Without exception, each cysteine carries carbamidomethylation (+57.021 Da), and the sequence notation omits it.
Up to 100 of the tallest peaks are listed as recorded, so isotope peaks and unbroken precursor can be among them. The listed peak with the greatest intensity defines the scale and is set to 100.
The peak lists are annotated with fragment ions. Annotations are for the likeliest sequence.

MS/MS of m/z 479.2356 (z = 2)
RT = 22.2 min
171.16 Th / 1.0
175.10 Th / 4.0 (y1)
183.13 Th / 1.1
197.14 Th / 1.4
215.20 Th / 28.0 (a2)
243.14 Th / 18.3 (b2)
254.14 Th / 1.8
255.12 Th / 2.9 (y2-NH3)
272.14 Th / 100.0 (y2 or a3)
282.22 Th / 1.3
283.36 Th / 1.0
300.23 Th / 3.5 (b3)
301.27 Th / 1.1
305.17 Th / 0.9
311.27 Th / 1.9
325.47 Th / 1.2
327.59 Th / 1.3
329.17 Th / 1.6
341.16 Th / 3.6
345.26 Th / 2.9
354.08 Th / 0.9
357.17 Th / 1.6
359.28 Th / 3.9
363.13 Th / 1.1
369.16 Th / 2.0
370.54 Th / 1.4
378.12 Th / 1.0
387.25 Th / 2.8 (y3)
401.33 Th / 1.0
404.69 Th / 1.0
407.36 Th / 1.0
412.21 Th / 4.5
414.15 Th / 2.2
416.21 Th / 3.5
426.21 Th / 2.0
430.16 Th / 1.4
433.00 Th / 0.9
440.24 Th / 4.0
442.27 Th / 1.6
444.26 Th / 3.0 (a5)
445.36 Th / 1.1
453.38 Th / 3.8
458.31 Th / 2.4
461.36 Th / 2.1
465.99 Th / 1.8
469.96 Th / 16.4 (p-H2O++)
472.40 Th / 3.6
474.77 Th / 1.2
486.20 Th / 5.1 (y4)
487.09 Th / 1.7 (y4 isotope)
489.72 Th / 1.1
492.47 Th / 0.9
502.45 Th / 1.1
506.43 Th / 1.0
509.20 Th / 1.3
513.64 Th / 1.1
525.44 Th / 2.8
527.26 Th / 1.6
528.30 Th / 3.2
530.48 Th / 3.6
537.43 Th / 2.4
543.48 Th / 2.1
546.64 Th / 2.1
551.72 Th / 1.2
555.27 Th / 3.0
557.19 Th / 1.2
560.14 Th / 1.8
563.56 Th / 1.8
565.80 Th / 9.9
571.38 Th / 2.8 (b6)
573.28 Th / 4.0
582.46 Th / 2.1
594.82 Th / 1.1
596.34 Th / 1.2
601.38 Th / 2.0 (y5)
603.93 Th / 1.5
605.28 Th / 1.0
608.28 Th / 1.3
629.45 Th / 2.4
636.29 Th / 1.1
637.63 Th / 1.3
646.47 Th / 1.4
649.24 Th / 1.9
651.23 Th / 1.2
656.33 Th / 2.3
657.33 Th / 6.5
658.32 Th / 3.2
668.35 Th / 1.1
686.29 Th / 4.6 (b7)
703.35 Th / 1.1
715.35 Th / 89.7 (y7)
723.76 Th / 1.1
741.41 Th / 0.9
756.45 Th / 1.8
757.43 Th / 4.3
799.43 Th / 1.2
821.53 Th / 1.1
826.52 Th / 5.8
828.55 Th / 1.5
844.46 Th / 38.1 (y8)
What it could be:
* IEGGDVDPR 99%
Modifications: none
Elemental formula: C39H64N12O16
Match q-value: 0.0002
Precursor neutral mass: 956.457 Da
Stretches of unproven order: none

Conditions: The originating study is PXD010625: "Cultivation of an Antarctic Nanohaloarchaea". The digesting enzyme was trypsin. Instrument: Orbitrap Fusion Lumos. The fragment scans are low resolution (about ±0.5 m/z).